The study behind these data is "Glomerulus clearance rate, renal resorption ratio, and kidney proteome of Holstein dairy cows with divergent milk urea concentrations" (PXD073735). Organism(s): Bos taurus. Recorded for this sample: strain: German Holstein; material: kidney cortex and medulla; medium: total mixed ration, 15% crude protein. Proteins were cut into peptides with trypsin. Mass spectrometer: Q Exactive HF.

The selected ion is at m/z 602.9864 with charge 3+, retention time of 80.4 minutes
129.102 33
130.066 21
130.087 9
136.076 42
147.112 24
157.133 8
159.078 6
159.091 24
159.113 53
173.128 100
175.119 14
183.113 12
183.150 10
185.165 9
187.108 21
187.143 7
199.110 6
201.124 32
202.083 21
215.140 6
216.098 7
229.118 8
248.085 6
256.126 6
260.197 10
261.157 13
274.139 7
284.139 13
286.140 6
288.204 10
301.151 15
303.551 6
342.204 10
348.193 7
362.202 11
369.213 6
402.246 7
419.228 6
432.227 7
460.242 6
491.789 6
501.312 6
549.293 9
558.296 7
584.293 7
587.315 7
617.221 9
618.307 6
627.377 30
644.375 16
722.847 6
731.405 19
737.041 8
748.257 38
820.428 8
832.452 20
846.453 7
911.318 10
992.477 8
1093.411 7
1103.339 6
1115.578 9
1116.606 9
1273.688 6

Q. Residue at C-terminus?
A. Lysine, K.

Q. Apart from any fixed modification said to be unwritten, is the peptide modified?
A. No modifications to list.

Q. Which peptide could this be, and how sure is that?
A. {"SVSLFASPWTSPTWLK": "99%"}

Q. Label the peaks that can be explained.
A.
y1-H2O: 129.102
y1-NH3: 130.087
y1: 147.112
Imm-W: 159.091
a2: 159.113
b2: 187.108
b3-H2O: 256.126
y2: 260.197
b3: 274.139
internal TSP: 286.140
internal SLF: 348.193
b4-H2O: 369.213
internal SLFA: 419.228
y9-H2O(2+): 549.293
y9(2+): 558.296
b6-H2O: 587.315
y5: 644.375
y6: 731.405
y7: 832.452
y9: 1115.578